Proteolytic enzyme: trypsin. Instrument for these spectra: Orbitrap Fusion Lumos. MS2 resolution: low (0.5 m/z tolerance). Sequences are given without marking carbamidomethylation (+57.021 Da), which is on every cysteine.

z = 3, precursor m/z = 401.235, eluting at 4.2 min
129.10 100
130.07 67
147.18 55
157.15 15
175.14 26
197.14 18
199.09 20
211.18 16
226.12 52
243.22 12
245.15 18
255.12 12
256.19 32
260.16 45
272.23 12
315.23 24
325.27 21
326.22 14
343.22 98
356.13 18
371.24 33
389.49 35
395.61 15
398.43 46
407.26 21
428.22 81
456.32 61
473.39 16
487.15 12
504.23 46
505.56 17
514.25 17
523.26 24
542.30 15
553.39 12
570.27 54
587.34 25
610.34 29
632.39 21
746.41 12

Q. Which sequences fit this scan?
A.
- RVSINKDELK (prob. 99%)

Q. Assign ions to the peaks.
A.
147.18,y1
260.16,y2
504.23,y4
632.39,y5
746.41,y6
523.26,y9++
256.19,b2
343.22,b3
456.32,b4
570.27,b5
407.26,b7++
243.22,y2-NH3
325.27,b3-H2O
398.43,b7-H2O++
315.23,a3
129.10,a1 or y1-H2O
395.61,precursor-H2O+++